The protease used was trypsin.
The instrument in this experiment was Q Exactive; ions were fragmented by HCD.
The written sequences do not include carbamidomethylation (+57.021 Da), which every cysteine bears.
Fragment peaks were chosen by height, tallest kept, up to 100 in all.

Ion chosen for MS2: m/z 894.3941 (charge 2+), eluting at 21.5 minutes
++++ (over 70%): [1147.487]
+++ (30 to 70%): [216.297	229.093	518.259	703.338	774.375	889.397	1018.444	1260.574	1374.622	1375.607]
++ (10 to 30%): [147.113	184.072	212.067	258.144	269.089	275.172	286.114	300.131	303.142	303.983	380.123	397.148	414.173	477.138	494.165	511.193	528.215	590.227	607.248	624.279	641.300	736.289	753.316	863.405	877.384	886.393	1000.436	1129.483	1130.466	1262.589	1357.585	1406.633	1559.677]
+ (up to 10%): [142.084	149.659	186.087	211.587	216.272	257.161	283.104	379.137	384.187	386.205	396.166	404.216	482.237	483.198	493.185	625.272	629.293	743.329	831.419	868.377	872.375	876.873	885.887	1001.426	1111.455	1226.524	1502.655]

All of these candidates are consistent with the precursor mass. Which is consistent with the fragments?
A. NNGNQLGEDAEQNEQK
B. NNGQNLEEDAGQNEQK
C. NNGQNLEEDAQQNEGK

Choice B (NNGQNLEEDAGQNEQK).

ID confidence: 0.99
Fragment annotation: 147.113 is y1 | 186.087 is int. GQ | 212.067 is b2-NH3 | 229.093 is b2 | 257.161 is y2-H2O | 258.144 is y2-NH3 | 269.089 is b3-NH3 | 275.172 is y2 | 286.114 is b3 | 300.131 is int. NGQ | 386.205 is y3-H2O | 396.166 is b4-H2O | 397.148 is b4-NH3 | 404.216 is y3 | 414.173 is b4 | 511.193 is b5-NH3 | 518.259 is y4 | 528.215 is b5 | 624.279 is b6-NH3 | 629.293 is y5-NH3 | 641.300 is b6 | 703.338 is y6 | 743.329 is y13-NH3++ | 753.316 is b7-NH3 | 774.375 is y7 | 872.375 is y8-NH3 | 885.887 is prec-NH3++ | 889.397 is y8 | 1000.436 is y9-H2O | 1001.426 is y9-NH3 | 1018.444 is y9 | 1129.483 is y10-H2O | 1130.466 is y10-NH3 | 1147.487 is y10 | 1260.574 is y11 | 1357.585 is y12-NH3 | 1374.622 is y12 | 1502.655 is y13 | 1559.677 is y14